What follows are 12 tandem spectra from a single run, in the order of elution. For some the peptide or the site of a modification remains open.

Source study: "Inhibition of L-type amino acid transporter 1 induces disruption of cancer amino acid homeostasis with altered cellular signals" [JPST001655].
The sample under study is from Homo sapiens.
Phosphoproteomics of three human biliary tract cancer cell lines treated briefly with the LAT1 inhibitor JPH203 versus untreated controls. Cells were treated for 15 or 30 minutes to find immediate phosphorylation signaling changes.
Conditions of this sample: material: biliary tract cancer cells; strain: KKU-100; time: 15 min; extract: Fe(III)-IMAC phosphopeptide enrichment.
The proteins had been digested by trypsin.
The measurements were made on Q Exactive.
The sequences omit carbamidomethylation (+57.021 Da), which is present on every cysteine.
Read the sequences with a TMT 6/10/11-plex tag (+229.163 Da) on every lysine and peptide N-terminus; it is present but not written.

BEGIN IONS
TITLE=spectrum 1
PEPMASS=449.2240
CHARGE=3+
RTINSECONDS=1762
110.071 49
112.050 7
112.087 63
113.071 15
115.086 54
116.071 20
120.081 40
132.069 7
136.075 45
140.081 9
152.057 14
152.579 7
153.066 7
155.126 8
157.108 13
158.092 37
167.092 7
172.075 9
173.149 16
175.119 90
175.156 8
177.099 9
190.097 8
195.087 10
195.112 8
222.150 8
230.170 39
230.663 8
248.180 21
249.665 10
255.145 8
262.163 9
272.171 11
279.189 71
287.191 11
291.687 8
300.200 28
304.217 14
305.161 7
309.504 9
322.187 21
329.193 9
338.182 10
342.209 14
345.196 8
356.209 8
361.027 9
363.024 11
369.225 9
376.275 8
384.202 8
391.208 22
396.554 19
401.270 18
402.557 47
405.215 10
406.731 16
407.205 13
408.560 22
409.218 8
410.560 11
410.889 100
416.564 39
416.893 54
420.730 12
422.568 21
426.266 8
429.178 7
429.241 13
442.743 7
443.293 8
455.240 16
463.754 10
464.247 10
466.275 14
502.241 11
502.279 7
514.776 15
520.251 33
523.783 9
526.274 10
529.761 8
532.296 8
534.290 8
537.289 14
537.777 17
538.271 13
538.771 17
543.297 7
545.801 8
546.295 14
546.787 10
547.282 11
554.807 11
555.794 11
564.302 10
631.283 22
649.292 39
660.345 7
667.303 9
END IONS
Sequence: GRREES(ph)FR
Conf.: 0.99
Not ruled out: none
Bond coverage: 6 of 7
Species: Homo sapiens
Order taken from the database: none
Peak identities:
| m/z | ion |
|---|---|
| 175.12 | y1 |
| 112.09 | imm R-NH3 |
| 120.08 | imm F |
| 416.56 | prec-H3PO4^3+ |
| 230.17 | tag ion |
| 649.29 | y5-H3PO4 |
| 158.09 | y1-NH3 |
| 520.25 | y4-H3PO4 |
| 300.20 | b3^2+ |
| 391.21 | y3-H3PO4 |
| 322.19 | y2 |
| 537.29 | b7-H3PO4^2+ |
| 157.11 | y1-H2O |
| 429.24 | b5^2+ |
| 420.73 | b5-NH3^2+ |
| 287.19 | b1 |
| 463.75 | b6-H3PO4^2+ |
| 356.21 | b4-NH3^2+ |
| 222.15 | b2^2+ |
| 443.29 | b2 |
| 426.27 | b2-NH3 |
| 291.69 | b3-NH3^2+ |
| 305.16 | y2-NH3 |

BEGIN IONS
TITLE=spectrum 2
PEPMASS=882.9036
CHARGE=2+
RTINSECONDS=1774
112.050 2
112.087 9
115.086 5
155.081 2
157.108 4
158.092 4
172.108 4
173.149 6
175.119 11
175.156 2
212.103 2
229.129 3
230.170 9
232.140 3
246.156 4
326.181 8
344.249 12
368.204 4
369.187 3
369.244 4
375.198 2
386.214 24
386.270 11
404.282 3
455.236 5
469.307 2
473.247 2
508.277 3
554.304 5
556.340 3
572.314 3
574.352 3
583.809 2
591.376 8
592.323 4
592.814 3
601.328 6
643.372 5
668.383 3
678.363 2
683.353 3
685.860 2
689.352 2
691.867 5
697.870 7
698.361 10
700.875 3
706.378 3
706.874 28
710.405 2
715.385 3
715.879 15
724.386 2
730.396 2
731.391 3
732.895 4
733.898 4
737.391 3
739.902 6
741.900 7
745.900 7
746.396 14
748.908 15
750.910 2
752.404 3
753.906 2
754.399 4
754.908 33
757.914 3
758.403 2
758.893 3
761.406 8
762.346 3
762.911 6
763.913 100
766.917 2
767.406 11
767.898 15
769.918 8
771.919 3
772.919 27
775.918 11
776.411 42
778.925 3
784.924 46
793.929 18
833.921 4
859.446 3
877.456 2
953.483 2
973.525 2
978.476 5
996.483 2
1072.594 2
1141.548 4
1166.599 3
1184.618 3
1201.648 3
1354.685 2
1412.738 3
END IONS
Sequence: RTSS(ph)SERVS(ph)PGGR
Conf.: 0.45
Not ruled out: RTSSS(ph)ERVS(ph)PGGR (prob. 0.30); RT(ph)SSSERVS(ph)PGGR (prob. 0.05); RTS(ph)SSERVS(ph)PGGR (prob. 0.05)
Species: Homo sapiens
Peak identities, assuming the first:
| m/z | ion |
|---|---|
| 386.21 | y4 |
| 386.27 | b1 |
| 175.12 | y1 |
| 230.17 | tag ion |
| 112.09 | imm R-NH3 |
| 643.37 | b4-H3PO4 |
| 455.24 | y5-H3PO4 |
| 554.30 | y6-H3PO4 |
| 157.11 | y1-H2O |
| 368.20 | y4-H2O |
| 158.09 | y1-NH3 |
| 859.45 | b6-H3PO4 |
| 369.19 | y4-NH3 |
| 574.35 | b3 |
| 232.14 | y2 |
| 556.34 | b3-H2O |
| 508.28 | b7-H3PO4^2+ |
| 710.41 | y7-H3PO4 |
| 730.40 | b5-H3PO4 |
| 469.31 | b2-H2O |

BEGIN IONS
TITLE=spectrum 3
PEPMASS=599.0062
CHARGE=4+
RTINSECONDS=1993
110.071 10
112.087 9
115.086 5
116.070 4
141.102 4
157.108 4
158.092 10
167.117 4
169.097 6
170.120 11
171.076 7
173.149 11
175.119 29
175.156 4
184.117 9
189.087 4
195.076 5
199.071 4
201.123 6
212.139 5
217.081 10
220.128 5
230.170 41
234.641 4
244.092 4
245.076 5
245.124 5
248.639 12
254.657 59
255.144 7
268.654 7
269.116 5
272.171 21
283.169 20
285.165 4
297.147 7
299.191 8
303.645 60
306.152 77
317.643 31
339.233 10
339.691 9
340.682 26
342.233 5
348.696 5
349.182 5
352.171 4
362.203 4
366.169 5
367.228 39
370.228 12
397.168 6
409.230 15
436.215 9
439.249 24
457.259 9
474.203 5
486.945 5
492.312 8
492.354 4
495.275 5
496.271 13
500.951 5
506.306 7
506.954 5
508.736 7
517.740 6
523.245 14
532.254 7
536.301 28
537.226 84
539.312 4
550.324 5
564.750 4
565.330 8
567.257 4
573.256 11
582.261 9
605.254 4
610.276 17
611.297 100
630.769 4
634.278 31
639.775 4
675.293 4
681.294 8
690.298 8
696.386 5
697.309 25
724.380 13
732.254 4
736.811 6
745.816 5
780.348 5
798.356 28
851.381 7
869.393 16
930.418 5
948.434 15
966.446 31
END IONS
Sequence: HEDLQT(ph)DESSM(ox)DDRHPR
Conf.: 0.40
Not ruled out: HEDLQTDES(ph)SM(ox)DDRHPR (prob. 0.35); HEDLQTDESS(ph)M(ox)DDRHPR (prob. 0.20)
Species: Homo sapiens
Peak identities, assuming the first:
| m/z | ion |
|---|---|
| 611.30 | b3 |
| 306.15 | b3^2+ |
| 230.17 | tag ion |
| 367.23 | b1 |
| 175.12 | y1 |
| 340.68 | y5^2+ |
| 272.17 | y2 |
| 283.17 | y4^2+ |
| 409.23 | y3 |
| 496.27 | b2 |
| 724.38 | b4 |
| 248.64 | b2^2+ |
| 158.09 | y1-NH3 |
| 339.23 | a1 |
| 110.07 | imm H |
| 112.09 | imm R-NH3 |
| 184.12 | b1^2+ |
| 565.33 | y4 |
| 255.14 | y2-NH3 |
| 297.15 | b3-H2O^2+ |
| 696.39 | a4 |
| 157.11 | y1-H2O |

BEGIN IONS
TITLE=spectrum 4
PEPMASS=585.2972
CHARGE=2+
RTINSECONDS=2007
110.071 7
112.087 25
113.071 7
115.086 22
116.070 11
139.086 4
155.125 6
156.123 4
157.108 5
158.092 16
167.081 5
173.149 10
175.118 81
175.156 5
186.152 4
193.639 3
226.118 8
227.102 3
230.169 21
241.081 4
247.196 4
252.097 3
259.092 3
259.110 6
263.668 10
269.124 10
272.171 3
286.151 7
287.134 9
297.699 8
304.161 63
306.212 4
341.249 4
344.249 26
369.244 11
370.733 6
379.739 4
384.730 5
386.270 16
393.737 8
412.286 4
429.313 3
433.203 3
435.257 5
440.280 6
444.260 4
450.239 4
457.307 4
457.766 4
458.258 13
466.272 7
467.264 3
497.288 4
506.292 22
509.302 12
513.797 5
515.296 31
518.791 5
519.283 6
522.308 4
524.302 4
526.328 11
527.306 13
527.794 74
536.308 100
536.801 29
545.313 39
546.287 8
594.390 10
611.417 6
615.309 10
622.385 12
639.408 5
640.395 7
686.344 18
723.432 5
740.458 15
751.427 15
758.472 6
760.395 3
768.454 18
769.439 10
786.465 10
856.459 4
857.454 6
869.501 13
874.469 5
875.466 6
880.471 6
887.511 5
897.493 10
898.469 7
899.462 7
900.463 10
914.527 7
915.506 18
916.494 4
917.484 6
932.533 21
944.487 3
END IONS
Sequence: RAS(ph)LEER
Conf.: 0.99
Not ruled out: none
Bond coverage: 6 of 6
Species: Homo sapiens
Order taken from the database: none
Peak identities:
| m/z | ion |
|---|---|
| 536.31 | prec-H3PO4^2+ |
| 175.12 | y1 |
| 304.16 | y2 |
| 112.09 | imm R-NH3 |
| 230.17 | tag ion |
| 768.45 | b5-H3PO4 |
| 686.34 | y6-H3PO4 |
| 386.27 | b1 |
| 158.09 | y1-NH3 |
| 526.33 | b3-H3PO4 |
| 615.31 | y5-H3PO4 |
| 897.49 | b6-H3PO4 |
| 287.13 | y2-NH3 |
| 546.29 | y4 |
| 286.15 | y2-H2O |
| 440.28 | b2-NH3 |
| 157.11 | y1-H2O |
| 639.41 | b4-H3PO4 |
| 384.73 | b5-H3PO4^2+ |
| 457.31 | b2 |
| 429.31 | a2 |
| 433.20 | y3 |

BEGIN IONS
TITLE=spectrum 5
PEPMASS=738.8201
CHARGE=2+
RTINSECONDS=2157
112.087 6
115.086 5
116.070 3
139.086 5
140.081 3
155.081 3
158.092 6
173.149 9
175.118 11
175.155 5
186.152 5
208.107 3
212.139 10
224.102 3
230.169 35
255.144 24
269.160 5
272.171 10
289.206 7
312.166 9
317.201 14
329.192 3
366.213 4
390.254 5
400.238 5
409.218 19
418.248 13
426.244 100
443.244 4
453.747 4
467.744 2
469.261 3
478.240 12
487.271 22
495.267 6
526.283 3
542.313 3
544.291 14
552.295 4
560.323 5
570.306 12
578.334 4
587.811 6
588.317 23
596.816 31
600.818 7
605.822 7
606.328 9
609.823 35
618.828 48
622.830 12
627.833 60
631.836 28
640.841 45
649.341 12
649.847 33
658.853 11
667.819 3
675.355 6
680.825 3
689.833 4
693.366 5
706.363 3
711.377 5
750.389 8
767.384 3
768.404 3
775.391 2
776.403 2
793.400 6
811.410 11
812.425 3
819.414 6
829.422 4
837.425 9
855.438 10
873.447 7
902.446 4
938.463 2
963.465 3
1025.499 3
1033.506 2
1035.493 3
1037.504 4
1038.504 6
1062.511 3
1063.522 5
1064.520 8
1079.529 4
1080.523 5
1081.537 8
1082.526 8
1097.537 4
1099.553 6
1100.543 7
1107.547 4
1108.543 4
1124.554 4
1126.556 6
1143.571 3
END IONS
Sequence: STST(ph)PTS(ph)PGPR
Conf.: 0.55
Not ruled out: STS(ph)TPTS(ph)PGPR (prob. 0.35); STSTPT(ph)S(ph)PGPR (prob. 0.05)
Species: Homo sapiens
Peak identities, assuming the first:
| m/z | ion |
|---|---|
| 426.24 | y4 |
| 230.17 | tag ion |
| 255.14 | y2-NH3 |
| 588.32 | b4-H3PO4 |
| 487.27 | b3-H2O |
| 409.22 | y4-NH3 |
| 317.20 | b1 |
| 418.25 | b2 |
| 175.12 | y1 |
| 272.17 | y2 |
| 312.17 | y3-NH3 |
| 289.21 | a1 |
| 112.09 | imm R-NH3 |
| 158.09 | y1-NH3 |
| 495.27 | y5-H3PO4 |
| 390.25 | a2 |
| 400.24 | b2-H2O |
| 693.37 | y7-H3PO4 |
| 689.83 | prec-H3PO4^2+ |
| 329.19 | y3 |

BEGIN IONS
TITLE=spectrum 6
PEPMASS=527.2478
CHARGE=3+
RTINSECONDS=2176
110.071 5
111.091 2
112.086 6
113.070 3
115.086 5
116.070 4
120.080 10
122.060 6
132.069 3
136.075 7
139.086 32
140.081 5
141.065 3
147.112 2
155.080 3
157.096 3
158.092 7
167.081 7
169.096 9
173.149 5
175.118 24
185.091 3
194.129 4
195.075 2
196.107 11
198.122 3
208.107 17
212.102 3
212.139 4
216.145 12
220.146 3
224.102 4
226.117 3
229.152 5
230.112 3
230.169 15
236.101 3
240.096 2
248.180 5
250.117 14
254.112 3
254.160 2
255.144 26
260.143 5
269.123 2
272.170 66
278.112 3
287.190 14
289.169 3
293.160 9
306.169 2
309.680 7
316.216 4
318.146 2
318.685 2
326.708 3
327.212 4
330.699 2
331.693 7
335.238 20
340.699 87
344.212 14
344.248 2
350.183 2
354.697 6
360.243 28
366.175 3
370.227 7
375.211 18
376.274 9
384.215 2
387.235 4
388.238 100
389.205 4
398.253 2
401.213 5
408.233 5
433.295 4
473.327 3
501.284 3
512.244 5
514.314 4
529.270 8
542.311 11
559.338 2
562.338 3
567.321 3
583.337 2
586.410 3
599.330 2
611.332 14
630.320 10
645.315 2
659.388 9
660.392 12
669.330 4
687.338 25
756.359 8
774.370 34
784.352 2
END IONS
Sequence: GTPGS(ph)PSGTQEPR
Conf.: 0.99
Not ruled out: none
Bond coverage: 10 of 12
Species: Homo sapiens
Order taken from the database: P3-G4, S5-P6
Peak identities:
| m/z | ion |
|---|---|
| 388.24 | b2 |
| 272.17 | y2 |
| 774.37 | y7 |
| 360.24 | a2 |
| 255.14 | y2-NH3 |
| 687.34 | y6 |
| 175.12 | y1 |
| 230.17 | tag ion |
| 287.19 | b1 |
| 611.33 | b5-H3PO4 |
| 542.31 | b4 |
| 630.32 | y5 |
| 756.36 | y7-H2O |
| 529.27 | y4 |
| 158.09 | y1-NH3 |
| 370.23 | b2-H2O |
| 167.08 | internal-PS-H2O |
| 112.09 | imm R-NH3 |
| 512.24 | y4-NH3 |
| 401.21 | y3 |
| 514.31 | a4 |
| 669.33 | y6-H2O |
| 185.09 | internal-PS |
| 155.08 | internal-PG |
| 157.10 | internal-PS-CO |
| 212.10 | internal-TQ-H2O |
| 230.11 | internal-TQ |
| 254.16 | y2-H2O |

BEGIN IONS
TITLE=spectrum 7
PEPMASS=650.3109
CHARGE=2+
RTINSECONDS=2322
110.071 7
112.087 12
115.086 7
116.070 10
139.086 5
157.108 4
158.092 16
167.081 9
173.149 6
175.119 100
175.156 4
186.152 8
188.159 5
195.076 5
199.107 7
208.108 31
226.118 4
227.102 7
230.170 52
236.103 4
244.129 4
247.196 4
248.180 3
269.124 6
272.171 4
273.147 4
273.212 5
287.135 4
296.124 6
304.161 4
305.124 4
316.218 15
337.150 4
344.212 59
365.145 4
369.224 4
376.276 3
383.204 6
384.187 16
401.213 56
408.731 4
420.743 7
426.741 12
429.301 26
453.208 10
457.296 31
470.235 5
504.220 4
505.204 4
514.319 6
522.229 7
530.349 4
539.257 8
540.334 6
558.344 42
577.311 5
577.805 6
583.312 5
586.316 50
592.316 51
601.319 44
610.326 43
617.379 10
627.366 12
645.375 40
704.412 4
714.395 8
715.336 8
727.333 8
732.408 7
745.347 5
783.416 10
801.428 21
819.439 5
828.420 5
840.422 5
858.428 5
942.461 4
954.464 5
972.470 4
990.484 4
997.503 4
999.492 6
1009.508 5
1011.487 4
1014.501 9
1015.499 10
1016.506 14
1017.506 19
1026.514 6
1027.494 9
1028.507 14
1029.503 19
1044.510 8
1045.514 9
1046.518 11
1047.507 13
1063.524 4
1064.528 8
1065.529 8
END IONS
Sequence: NITSSS(ph)PER
Conf.: 0.99
Not ruled out: none
Bond coverage: 8 of 8
Species: Homo sapiens
Order taken from the database: none
Peak identities:
| m/z | ion |
|---|---|
| 175.12 | y1 |
| 344.21 | b1 |
| 401.21 | y3 |
| 230.17 | tag ion |
| 601.32 | prec-H3PO4^2+ |
| 558.34 | b3 |
| 645.38 | b4 |
| 457.30 | b2 |
| 429.30 | a2 |
| 801.43 | b6-H3PO4 |
| 158.09 | y1-NH3 |
| 384.19 | y3-NH3 |
| 316.22 | a1 |
| 112.09 | imm R-NH3 |
| 627.37 | b4-H2O |
| 617.38 | a4 |
| 714.40 | b5-H2O |
| 732.41 | b5 |
| 199.11 | internal-PE-CO |
| 227.10 | internal-PE |
| 383.20 | y3-H2O |
| 540.33 | b3-H2O |
| 745.35 | y7-H3PO4 |
| 858.43 | y8-H3PO4 |
| 470.24 | y4-H3PO4 |
| 287.14 | y2-NH3 |
| 704.41 | a5 |
| 530.35 | a3 |
| 157.11 | y1-H2O |
| 304.16 | y2 |

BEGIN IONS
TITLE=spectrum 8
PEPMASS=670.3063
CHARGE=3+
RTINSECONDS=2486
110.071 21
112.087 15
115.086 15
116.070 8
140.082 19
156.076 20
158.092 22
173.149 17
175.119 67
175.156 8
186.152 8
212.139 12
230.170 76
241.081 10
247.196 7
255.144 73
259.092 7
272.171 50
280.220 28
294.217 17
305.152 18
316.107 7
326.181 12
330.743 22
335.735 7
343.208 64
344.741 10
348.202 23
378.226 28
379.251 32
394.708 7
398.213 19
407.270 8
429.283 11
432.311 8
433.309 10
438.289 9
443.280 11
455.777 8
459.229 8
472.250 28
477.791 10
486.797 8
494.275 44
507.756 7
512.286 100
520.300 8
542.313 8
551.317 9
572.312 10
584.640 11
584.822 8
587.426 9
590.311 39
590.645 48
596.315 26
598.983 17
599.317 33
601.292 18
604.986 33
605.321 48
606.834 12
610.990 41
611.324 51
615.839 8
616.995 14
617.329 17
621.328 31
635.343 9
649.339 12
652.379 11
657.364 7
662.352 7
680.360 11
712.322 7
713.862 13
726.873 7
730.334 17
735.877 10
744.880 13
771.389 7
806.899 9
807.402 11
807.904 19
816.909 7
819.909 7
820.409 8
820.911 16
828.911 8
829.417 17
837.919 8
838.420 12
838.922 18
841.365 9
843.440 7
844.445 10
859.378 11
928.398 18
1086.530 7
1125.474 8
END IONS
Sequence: KTS(ph)QS(ph)EEEEAPR
Conf.: 0.75
Not ruled out: KT(ph)SQS(ph)EEEEAPR (prob. 0.25)
Species: Homo sapiens
Peak identities, assuming the first:
| m/z | ion |
|---|---|
| 230.17 | tag ion |
| 255.14 | y2-NH3 |
| 175.12 | y1 |
| 343.21 | y3 |
| 272.17 | y2 |
| 379.25 | b3-H3PO4^2+ |
| 472.25 | y4 |
| 158.09 | y1-NH3 |
| 601.29 | y5 |
| 928.40 | y8-H3PO4 |
| 730.33 | y6 |
| 294.22 | b1^2+ |
| 112.09 | imm R-NH3 |
| 326.18 | y3-NH3 |
| 443.28 | b4-H3PO4^2+ |
| 859.38 | y7 |
| 344.74 | b2^2+ |
| 841.37 | y7-H2O |
| 587.43 | b1 |
| 335.74 | b2-H2O^2+ |
| 712.32 | y6-H2O |

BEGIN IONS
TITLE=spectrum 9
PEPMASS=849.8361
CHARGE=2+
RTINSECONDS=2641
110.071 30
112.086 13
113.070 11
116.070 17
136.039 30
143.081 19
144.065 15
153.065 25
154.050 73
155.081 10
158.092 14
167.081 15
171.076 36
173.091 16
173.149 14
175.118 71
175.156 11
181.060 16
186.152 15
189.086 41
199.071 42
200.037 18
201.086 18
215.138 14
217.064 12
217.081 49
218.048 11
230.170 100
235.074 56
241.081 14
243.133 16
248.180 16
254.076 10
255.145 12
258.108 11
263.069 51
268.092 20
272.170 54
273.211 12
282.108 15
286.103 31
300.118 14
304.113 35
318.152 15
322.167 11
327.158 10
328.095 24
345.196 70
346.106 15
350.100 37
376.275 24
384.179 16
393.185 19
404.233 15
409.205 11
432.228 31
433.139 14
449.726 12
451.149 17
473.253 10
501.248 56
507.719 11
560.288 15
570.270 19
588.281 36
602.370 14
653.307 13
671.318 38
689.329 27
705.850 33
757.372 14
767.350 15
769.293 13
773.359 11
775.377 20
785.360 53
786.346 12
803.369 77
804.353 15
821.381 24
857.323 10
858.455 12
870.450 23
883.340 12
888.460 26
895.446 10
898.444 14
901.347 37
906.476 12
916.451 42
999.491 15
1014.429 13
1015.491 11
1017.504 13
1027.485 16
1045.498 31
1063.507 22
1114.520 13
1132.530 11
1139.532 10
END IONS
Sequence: DSS(ph)STNLESM(ox)DTS
Conf.: 0.80
Not ruled out: DSSS(ph)TNLESM(ox)DTS (prob. 0.15)
Species: Homo sapiens
Peak identities, assuming the first:
| m/z | ion |
|---|---|
| 230.17 | tag ion |
| 803.37 | b6-H3PO4 |
| 345.20 | b1 |
| 501.25 | b3-H3PO4 |
| 916.45 | b7-H3PO4 |
| 189.09 | y2-H2O |
| 350.10 | internal-SM(ox)D |
| 901.35 | b6 |
| 588.28 | b4-H3PO4 |
| 304.11 | y3-H2O |
| 1045.50 | b8-H3PO4 |
| 432.23 | b2 |
| 689.33 | b5-H3PO4 |
| 451.15 | y4-H2O |
| 404.23 | a2 |
| 769.29 | b5-H2O |
| 1014.43 | b7 |
| 883.34 | b6-H2O |
| 1132.53 | b9-H3PO4 |

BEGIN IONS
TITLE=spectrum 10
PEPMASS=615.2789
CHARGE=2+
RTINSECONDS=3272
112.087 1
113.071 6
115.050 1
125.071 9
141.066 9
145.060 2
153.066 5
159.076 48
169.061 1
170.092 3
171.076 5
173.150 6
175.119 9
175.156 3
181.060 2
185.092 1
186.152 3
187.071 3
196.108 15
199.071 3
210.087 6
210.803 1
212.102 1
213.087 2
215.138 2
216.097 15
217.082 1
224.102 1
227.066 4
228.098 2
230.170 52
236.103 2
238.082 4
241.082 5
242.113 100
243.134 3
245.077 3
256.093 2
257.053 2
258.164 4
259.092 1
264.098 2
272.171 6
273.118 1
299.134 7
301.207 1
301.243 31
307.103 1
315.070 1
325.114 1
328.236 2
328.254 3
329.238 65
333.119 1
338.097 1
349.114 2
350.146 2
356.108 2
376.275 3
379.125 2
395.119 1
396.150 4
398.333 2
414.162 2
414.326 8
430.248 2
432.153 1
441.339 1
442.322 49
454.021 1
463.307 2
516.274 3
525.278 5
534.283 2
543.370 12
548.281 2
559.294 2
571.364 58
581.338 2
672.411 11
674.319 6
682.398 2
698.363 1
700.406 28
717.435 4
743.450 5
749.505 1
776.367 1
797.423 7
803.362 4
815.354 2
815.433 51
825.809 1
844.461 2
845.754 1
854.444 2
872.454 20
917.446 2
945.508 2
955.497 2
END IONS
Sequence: VIEEDGTS(ph)A
Conf.: 0.99
Not ruled out: none
Bond coverage: 7 of 8
Species: Homo sapiens
Order taken from the database: S8-A9
Peak identities:
| m/z | ion |
|---|---|
| 329.24 | b1 |
| 571.36 | b3 |
| 230.17 | tag ion |
| 815.43 | b5 |
| 442.32 | b2 |
| 159.08 | y2-H3PO4 |
| 301.24 | a1 |
| 700.41 | b4 |
| 872.45 | b6 |
| 543.37 | a3 |
| 672.41 | a4 |
| 414.33 | a2 |
| 797.42 | b5-H2O |
| 241.08 | internal-EE-H2O |
| 227.07 | internal-ED-H2O |
| 245.08 | internal-ED |
| 243.13 | internal-IE |
| 682.40 | b4-H2O |
| 854.44 | b6-H2O |
| 215.14 | internal-IE-CO |
| 257.05 | y2 |
| 844.46 | a6 |
| 955.50 | b7-H2O |
| 217.08 | internal-ED-CO |
| 259.09 | internal-EE |

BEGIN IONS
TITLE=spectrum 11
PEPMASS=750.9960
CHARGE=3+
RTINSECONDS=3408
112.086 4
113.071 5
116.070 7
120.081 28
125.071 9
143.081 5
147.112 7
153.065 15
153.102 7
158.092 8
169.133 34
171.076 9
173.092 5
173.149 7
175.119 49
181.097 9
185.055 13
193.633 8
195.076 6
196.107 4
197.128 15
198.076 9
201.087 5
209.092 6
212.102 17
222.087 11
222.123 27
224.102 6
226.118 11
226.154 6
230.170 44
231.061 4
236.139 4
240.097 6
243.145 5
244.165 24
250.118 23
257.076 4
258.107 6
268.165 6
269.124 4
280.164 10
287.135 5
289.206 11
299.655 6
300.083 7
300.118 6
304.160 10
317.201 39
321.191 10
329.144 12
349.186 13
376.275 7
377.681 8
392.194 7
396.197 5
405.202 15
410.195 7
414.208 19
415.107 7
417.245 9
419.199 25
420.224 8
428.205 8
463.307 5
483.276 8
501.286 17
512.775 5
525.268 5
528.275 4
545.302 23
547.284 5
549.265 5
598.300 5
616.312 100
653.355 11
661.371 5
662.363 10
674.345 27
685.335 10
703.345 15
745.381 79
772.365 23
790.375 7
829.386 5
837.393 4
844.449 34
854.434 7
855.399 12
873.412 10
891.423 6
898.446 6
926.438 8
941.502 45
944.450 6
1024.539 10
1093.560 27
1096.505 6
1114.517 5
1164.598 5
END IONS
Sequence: SPSDSSTAS(ph)T(ph)PVAEQIER
Conf.: 0.95
Not ruled out: none
Bond coverage: 14 of 17
Species: Homo sapiens
Order taken from the database: P2-S3, A8-T10
Peak identities:
| m/z | ion |
|---|---|
| 616.31 | b4 |
| 745.38 | y6 |
| 175.12 | y1 |
| 941.50 | y8 |
| 230.17 | tag ion |
| 317.20 | b1 |
| 844.45 | y7 |
| 169.13 | internal-PV-CO |
| 674.35 | y5 |
| 545.30 | y4 |
| 772.37 | b6-H2O |
| 501.29 | b3 |
| 197.13 | internal-PV |
| 703.35 | b5 |
| 329.14 | internal-AEQ |
| 289.21 | a1 |
| 1024.54 | y9-H3PO4 |
| 873.41 | b7-H2O |
| 685.34 | b5-H2O |
| 304.16 | y2 |
| 417.25 | y3 |
| 483.28 | b3-H2O |
| 158.09 | y1-NH3 |
| 790.38 | b6 |
| 240.10 | internal-EQ-H2O |
| 300.12 | internal-PSD |
| 268.17 | internal-PVA |
| 891.42 | b7 |
| 258.11 | internal-EQ |
| 944.45 | b8-H2O |
| 598.30 | b4-H2O |
| 201.09 | internal-AE |
| 525.27 | internal-PVAEQ |
| 287.14 | y2-NH3 |
| 173.09 | internal-TA |
| 512.78 | y9-H3PO4^2+ |
| 528.28 | y4-NH3 |
| 112.09 | imm R-NH3 |

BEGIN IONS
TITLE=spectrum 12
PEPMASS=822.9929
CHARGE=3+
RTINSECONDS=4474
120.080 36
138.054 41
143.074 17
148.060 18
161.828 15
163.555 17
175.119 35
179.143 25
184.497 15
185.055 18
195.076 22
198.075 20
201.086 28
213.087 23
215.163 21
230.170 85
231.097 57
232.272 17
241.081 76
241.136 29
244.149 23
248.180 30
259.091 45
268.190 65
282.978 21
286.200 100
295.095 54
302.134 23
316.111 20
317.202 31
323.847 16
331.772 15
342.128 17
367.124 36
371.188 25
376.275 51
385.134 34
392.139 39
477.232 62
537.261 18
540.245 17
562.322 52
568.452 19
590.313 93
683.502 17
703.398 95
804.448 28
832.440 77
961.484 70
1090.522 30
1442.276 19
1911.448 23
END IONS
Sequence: SCLLEEEEES(ph)GEEAAEAM(ox)E
Conf.: 0.99
Not ruled out: none
Bond coverage: 9 of 18
Species: Homo sapiens
Order taken from the database: E8-A17
Peak identities:
| m/z | ion |
|---|---|
| 703.40 | b4 |
| 590.31 | b3 |
| 230.17 | tag ion |
| 832.44 | b5 |
| 961.48 | b6 |
| 477.23 | b2 |
| 231.10 | y2-CH4SO |
| 295.10 | y2 |
| 562.32 | a3 |
| 317.20 | b1 |
| 1090.52 | b7 |
| 804.45 | a5 |
| 302.13 | y3-CH4SO |
| 316.11 | internal-GEE |
| 148.06 | y1 |